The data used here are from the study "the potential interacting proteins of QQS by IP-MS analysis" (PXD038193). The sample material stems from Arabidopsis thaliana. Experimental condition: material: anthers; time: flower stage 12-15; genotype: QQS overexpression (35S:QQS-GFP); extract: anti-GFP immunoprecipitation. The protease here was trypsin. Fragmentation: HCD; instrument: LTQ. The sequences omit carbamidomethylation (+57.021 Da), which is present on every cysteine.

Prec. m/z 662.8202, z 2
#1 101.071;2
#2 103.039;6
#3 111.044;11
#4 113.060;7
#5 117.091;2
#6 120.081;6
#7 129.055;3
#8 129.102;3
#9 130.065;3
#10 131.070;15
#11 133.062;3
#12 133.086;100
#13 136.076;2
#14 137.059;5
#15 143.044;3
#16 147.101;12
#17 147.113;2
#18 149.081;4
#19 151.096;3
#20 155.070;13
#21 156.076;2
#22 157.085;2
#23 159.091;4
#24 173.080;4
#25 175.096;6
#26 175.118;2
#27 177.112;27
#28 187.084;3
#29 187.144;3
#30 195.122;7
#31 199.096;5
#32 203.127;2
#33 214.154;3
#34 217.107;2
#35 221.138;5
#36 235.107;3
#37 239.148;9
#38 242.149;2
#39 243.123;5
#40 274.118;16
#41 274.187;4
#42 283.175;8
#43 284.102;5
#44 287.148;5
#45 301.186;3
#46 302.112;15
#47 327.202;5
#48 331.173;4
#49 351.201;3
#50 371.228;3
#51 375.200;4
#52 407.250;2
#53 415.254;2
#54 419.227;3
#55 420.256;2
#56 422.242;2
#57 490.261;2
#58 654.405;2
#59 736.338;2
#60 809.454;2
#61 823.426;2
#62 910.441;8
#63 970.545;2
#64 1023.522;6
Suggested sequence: DWLSTNWAGFK, 99%
Elemental formula: C63H85N15O17 | Share of listed intensity explained: 17% | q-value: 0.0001 | Stretches of unproven order: D1-W2, S4-W7, G9-F10
Peak labels:
mz,ion
274.118,a2
302.112,b2
910.441,y8
120.081,Imm-F
1023.522,y9
284.102,b2-H2O
159.091,Imm-W
351.201,y3
129.102,y1-H2O
422.242,y4
147.113,y1